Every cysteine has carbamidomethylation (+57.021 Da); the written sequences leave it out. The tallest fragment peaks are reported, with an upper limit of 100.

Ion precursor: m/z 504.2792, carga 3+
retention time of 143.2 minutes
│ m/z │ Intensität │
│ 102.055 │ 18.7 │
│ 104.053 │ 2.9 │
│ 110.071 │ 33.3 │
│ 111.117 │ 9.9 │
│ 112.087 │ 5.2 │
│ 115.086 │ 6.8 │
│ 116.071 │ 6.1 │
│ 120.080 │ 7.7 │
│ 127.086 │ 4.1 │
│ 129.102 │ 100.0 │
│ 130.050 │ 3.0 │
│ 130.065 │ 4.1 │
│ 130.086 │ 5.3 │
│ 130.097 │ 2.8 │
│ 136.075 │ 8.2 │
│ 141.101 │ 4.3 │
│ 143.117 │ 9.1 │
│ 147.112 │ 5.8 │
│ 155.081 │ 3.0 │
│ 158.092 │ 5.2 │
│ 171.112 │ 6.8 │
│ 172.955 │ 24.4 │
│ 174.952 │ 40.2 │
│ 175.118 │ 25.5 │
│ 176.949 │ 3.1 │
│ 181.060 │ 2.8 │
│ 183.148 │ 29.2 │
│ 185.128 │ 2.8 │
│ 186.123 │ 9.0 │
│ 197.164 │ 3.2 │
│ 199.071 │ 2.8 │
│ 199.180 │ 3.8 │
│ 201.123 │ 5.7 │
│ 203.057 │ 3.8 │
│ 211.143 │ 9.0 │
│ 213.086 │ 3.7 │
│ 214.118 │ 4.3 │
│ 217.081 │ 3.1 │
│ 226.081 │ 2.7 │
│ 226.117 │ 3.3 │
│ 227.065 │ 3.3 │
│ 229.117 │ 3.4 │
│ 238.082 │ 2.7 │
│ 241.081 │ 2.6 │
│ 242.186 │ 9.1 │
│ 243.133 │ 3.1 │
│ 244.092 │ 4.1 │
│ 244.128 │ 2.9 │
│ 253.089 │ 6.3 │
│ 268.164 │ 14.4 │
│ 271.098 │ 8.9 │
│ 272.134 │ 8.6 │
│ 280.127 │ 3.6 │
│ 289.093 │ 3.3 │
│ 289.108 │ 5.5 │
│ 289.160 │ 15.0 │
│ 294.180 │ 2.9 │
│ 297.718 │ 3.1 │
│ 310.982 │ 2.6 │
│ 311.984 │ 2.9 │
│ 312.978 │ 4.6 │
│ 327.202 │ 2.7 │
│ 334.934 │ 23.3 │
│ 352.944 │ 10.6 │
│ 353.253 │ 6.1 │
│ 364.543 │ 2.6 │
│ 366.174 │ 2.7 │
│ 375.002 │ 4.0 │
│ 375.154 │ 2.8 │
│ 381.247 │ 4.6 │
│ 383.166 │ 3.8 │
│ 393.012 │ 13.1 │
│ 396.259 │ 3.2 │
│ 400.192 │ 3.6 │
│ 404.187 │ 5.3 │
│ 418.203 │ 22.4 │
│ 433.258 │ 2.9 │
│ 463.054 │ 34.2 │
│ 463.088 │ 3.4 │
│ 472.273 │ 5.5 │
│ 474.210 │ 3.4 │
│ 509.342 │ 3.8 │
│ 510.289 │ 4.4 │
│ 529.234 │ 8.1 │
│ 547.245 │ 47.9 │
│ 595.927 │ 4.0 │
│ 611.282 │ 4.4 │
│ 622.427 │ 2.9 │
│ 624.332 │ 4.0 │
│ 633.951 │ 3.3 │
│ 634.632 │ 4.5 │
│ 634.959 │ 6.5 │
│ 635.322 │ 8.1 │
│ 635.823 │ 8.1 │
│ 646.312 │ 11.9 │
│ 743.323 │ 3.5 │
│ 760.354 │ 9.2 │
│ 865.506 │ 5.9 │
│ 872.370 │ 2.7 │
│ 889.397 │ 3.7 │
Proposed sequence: LKPIGLENVEENR
Confidence in the match: confident
Also possible: none close
Error: +0.4 ppm | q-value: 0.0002 | Source protein: Fructose-bisphosphate aldolase (bma-aldo-1, A0A0H5S7G0) | Species: Brugia malayi | Observed mass: 1509.816 Da
Peak annotations:
| m/z | ion |
|---|---|
| 175.12 | y1 |
| 289.16 | y2 |
| 418.20 | y3 |
| 547.25 | y4 |
| 646.31 | y5 |
| 760.35 | y6 |
| 889.40 | y7 |
| 635.32 | y11^2+ |
| 242.19 | b2 |
| 509.34 | b5 |
| 622.43 | b6 |
| 865.51 | b8 |
| 433.26 | b8^2+ |
| 158.09 | y1-NH3 |
| 272.13 | y2-NH3 |
| 400.19 | y3-H2O |
| 529.23 | y4-H2O |
| 743.32 | y6-NH3 |
| 872.37 | y7-NH3 |
| 268.16 | internal-PIG |
| 381.25 | internal-PIGL |
| 396.26 | internal-KPIG |
| 510.29 | internal-PIGLE |
| 624.33 | internal-PIGLEN |
| 102.06 | Imm-E |
| 112.09 | Imm-R-NH3 |
| 635.82 | y11^2+ iso1 |

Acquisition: The sample is from Brugia malayi. Sample conditions: material: whole worms; time: adult male; treatment: PNGase F deglycosylation in 18O water; extract: total tryptic peptides (no enrichment). The protease here was trypsin. Acquisition was done on Q Exactive.